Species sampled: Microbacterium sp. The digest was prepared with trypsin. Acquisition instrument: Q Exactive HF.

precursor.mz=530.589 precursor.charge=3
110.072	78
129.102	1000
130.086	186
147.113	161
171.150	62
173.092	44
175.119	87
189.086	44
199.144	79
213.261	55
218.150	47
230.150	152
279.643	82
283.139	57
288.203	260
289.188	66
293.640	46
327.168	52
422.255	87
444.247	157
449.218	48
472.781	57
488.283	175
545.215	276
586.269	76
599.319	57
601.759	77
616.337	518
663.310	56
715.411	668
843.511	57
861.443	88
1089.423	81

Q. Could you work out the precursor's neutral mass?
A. By the relation M = (m/z − 1.00728) × 3, M is 1588.745 Da.

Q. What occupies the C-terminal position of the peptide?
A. Lysine, i.e. K.

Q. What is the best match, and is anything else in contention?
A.
  REYHSEGDDIVAAK (0.99)

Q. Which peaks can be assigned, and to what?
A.
* 110.072 = H immonium
* 129.102 = y1-H2O
* 130.086 = y1-NH3
* 147.113 = y1
* 218.150 = y2
* 289.188 = y3
* 293.640 = b4^2
* 449.218 = b3
* 545.215 = b9^2
* 586.269 = b4
* 601.759 = b10^2
* 1089.423 = b9